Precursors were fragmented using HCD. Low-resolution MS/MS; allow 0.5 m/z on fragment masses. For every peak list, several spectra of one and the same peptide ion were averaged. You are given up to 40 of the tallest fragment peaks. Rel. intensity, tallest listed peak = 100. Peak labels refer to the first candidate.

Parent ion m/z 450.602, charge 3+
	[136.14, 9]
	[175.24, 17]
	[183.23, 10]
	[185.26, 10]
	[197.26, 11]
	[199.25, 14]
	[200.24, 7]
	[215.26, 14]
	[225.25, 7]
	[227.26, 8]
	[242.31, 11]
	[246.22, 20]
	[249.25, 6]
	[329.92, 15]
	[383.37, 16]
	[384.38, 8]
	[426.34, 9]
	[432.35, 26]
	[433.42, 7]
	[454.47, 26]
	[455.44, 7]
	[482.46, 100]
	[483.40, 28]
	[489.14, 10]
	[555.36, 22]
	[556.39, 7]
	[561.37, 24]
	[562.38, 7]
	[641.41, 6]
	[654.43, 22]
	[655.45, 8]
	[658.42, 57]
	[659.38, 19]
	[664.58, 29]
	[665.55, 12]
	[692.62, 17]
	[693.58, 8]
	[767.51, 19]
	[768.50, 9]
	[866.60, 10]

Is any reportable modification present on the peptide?
None.

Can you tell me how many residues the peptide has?
12 residues.

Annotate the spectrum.
175.24 = y1; 246.22 = y2; 432.35 = y4; 561.37 = y5; 658.42 = y6; 329.92 = y6^2; 383.37 = b3; 482.46 = b4; 692.62 = b6; 641.41 = y6-17; 242.31 = a2; 454.47 = a4; 433.42 = y4 13C; 483.40 = b4 13C; 659.38 = y6 13C; 693.58 = b6 13C

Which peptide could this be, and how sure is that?
RILVPLPEGEAR
Match confidence: very high, 99%
Other contenders: none close

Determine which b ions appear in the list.
b3, b4 and b6.

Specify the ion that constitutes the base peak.
The peak at m/z 482.46 comes from b4, that is, the first 4 residues (RILV), charge 1+.

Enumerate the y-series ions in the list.
y1, y2, y4, y5 and y6.